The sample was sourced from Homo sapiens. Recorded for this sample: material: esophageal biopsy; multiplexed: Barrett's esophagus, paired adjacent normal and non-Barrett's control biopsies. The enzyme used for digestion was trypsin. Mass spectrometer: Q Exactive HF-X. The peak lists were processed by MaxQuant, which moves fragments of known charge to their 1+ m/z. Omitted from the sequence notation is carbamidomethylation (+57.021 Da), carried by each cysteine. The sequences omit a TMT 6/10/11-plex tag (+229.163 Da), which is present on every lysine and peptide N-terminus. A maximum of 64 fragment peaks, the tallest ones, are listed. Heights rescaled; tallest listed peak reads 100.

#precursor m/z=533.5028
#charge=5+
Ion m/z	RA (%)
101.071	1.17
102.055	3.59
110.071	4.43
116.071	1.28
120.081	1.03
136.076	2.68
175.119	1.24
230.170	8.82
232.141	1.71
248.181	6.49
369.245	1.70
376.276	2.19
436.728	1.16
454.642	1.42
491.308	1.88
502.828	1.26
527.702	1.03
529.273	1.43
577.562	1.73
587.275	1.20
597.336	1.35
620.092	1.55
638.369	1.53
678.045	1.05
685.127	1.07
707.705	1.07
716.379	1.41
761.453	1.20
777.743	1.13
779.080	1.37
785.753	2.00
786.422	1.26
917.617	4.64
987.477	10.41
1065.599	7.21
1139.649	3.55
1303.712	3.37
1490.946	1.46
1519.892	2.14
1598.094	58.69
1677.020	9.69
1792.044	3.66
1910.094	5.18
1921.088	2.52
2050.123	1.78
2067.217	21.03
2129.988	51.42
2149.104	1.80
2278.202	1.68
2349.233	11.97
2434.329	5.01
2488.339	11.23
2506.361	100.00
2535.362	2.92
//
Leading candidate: RPMEEDGEEKSPSKK (strong)
Modified residues: only the fixed ones
Elemental formula: C103[13C]16H199N25[15N]4O36S
Theoretical neutral mass: 2662.4771 Da
Precursor error: +0.2 ppm
Share of listed intensity explained: 15%
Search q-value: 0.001
Protein's organism: Homo sapiens
Precursor neutral mass: 2662.478 Da
Residues the ladder does not order: P2-M3, G7-E8, P12-K14
Annotated peaks:
  102.055 immonium E
  230.170 cleaved tag
  376.276 y1
  436.728 b5++
  454.642 y6+++
  502.828 y5++
  587.275 b8++
  597.336 b3-NH3
  917.617 y4
  987.477 b6
  1490.946 y7
  1677.020 y9
  1792.044 y10
  1921.088 y11
  2050.123 y12
  2278.202 y14